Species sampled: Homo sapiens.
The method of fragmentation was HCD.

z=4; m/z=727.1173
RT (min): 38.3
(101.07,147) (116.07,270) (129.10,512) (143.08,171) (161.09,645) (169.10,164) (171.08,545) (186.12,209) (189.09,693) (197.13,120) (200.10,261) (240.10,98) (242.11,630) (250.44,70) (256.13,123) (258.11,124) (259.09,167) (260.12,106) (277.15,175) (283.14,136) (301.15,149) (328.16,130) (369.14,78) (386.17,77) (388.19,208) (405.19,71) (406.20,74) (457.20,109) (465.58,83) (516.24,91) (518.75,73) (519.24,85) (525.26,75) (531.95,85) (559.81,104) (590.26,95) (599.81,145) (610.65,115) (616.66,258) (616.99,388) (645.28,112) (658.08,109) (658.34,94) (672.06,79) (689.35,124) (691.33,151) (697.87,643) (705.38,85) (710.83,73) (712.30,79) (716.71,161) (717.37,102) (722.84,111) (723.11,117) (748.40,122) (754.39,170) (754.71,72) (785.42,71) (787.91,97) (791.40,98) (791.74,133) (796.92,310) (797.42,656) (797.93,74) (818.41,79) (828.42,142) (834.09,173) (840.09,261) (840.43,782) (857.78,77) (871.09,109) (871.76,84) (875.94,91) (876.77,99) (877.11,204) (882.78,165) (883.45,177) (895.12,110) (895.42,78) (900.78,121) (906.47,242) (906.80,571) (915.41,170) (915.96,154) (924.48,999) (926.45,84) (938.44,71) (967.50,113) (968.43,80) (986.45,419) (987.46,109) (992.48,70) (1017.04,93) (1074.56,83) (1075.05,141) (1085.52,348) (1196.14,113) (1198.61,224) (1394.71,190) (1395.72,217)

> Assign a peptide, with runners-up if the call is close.
* STAQQELDGKPASPTPVIVASHTANKEE, high

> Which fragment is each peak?
101.07 = immonium Q | 161.09 = a2 | 169.10 = internal PA | 171.08 = b2-H2O | 186.12 = internal GK | 189.09 = b2 | 197.13 = internal PV | 200.10 = internal AQ | 240.10 = internal QE-H2O | 242.11 = b3-H2O | 256.13 = internal PAS | 258.11 = internal QE | 259.09 = y2-H2O | 260.12 = b3 | 283.14 = internal TAQ-H2O | 301.15 = internal TAQ | 328.16 = internal AQQ | 388.19 = b4 | 405.19 = y3 | 457.20 = internal AQQE | 465.58 = y13^3 | 516.24 = b5 | 519.24 = y4 | 599.81 = y11^2 | 616.66 = y18^3 | 645.28 = b6 | 689.35 = y13-NH3^2 | 691.33 = y6 | 697.87 = y13^2 | 716.71 = y21^3 | 748.40 = y14^2 | 754.39 = y22^3 | 787.91 = y15-H2O^2 | 796.92 = y15^2 | 797.42 = y23^3 | 840.09 = y24^3 | 840.43 = y16^2 | 875.94 = y17^2 | 877.11 = b26^3 | 882.78 = y25^3 | 906.47 = y26^3 | 906.80 = y26^3 M+1 | 915.41 = y8 | 915.96 = y18-NH3^2 | 924.48 = y18^2 | 968.43 = y9-H2O | 986.45 = y9 | 1017.04 = y20^2 | 1074.56 = y21^2 | 1085.52 = y10 | 1198.61 = y11 | 1394.71 = y13 | 1395.72 = y13 M+1